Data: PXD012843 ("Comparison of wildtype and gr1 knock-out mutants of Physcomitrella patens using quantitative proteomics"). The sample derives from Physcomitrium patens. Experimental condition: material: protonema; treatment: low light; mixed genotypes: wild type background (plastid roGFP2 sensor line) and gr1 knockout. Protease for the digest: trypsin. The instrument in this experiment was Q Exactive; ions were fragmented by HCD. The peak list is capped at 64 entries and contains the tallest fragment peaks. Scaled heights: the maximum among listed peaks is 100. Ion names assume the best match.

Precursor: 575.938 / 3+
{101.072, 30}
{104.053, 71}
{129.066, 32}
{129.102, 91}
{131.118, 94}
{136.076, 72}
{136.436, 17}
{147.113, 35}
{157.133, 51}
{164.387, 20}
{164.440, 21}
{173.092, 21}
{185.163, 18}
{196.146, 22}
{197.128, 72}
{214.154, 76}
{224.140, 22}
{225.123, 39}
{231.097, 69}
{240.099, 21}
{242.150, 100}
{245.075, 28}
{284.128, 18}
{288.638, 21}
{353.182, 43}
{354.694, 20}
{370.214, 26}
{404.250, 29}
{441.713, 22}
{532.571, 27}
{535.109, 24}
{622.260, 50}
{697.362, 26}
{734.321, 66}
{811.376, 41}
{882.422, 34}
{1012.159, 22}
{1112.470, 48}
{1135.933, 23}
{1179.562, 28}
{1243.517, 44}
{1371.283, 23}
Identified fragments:
ion	m/z
imm Q	101.07
imm M	104.05
y1-H2O	129.10
imm Y	136.08
y1	147.11
a2	214.15
b2-H2O	224.14
b2-NH3	225.12
b2	242.15
internal DE	245.08
b3-NH3	353.18
b3	370.21
y3	404.25
y7^2	441.71
y10^2	622.26
y12-NH3^2	734.32
y6	811.38
y7	882.42
y9	1112.47
y10	1243.52
First choice: LQQIMDDADEYKEK (high, 99%)
Theoretical neutral mass: 1724.7927 Da | Matched intensity: 58% | Bonds covered: 8 of 13 | Protein's organism: Physcomitrium patens